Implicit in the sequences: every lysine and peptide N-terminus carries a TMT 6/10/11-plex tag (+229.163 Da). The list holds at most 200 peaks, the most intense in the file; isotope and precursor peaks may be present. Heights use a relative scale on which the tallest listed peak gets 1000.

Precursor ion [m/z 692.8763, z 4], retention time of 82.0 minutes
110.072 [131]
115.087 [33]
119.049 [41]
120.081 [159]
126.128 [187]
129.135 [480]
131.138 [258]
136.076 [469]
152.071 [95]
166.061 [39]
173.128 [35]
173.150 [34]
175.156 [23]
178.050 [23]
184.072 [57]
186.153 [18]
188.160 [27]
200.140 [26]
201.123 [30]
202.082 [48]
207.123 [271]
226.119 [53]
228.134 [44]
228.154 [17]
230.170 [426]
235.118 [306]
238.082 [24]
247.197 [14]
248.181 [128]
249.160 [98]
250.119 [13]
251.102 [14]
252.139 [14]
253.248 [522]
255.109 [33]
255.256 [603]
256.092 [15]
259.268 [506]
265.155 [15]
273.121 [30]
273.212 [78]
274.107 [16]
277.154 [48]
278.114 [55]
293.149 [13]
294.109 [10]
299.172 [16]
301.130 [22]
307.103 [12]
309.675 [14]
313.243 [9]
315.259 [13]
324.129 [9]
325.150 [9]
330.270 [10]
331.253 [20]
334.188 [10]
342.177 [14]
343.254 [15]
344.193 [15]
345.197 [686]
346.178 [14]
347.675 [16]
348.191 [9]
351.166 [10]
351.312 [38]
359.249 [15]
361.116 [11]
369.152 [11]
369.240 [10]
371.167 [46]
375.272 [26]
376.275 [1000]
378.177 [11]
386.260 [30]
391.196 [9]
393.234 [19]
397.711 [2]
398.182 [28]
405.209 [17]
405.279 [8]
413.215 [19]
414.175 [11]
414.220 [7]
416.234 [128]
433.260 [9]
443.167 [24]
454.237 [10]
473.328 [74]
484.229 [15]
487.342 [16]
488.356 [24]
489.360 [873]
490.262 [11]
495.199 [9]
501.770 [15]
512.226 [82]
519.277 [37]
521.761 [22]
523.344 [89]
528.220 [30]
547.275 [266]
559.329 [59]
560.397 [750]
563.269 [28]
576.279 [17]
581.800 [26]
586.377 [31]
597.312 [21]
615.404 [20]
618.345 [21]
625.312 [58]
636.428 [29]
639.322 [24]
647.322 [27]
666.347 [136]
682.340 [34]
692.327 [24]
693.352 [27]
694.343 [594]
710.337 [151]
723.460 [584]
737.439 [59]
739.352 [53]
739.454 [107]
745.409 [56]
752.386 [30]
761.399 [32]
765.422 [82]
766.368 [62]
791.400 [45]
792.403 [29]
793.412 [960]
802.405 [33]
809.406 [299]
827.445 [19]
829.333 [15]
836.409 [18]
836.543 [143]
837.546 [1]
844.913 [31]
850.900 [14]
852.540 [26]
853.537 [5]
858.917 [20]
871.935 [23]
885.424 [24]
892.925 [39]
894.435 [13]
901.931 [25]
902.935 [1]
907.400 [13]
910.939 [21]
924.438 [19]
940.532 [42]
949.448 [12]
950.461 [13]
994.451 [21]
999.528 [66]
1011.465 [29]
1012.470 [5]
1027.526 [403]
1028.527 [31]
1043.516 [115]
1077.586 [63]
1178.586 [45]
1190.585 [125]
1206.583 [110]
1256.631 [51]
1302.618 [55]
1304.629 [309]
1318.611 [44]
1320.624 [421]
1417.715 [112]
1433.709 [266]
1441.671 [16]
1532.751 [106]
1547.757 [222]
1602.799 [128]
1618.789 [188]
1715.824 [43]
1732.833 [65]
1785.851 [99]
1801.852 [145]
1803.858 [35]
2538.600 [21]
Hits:
1. N(+0.98)AM(+15.99)FVPHYNLNANSIIYALK	firm, 98%
Calculated monoisotopic mass: 2767.4773 Da
Error: -0.4 ppm
Intensity explained: 56%
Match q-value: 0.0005
Precursor neutral mass: 2767.476 Da
Order taken from the database: P6-H7, S14-I15
Fragment assignments: immonium H 110.07 | immonium F 120.08 | reporter ion 126.13 | reporter ion 129.14 | reporter ion 131.14 | immonium Y 136.08 | SI-CO internal 173.13 | NS-H2O internal 184.07 | NL-CO internal 200.14 | SI internal 201.12 | NS internal 202.08 | PH-CO internal 207.12 | NL internal 228.13 | intact tag 230.17 | PH internal 235.12 | IY-CO internal 249.16 | YN-CO internal 250.12 | ANS-H2O internal 255.11 | ANS internal 273.12 | IY internal 277.15 | YN internal 278.11 | LNA internal 299.17 | HY internal 301.13 | VPH internal 334.19 | NLN internal 342.18 | b1 345.20 | IYA internal 348.19 | y1-NH3 359.25 | y1 376.28 | YNL internal 391.20 | PHY internal 398.18 | NLNA internal 413.22 | NLNA internal isotope 414.22 | b2 416.23 | y2 489.36 | PHYN internal 512.23 | y3 560.40 | b3 563.27 | PHYNL internal 625.31 | a4 682.34 | b4 710.34 | y4 723.46 | PHYNLN internal 739.35 | b5-CH4SO 745.41 | b5-H2O 791.40 | b5-H2O isotope 792.40 | b5 809.41 | y5 836.54 | y5 isotope 837.55 | b7 1043.52 | a8 1178.59 | b8 1206.58 | b9-CH4SO 1256.63 | b9-H2O 1302.62 | b9 1320.62 | b10 1433.71 | b11 1547.76 | b12 1618.79 | b13 1732.83 | b14-H2O 1801.85

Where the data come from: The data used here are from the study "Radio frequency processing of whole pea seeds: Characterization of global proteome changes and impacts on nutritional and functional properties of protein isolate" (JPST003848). Sample source (organism): Lathyrus oleraceus subsp. oleraceus. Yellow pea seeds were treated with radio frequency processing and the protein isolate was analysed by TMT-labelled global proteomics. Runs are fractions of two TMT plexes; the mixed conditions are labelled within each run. Conditions of this sample: material: seed protein isolate. Enzyme: trypsin. The instrument used was Q Exactive.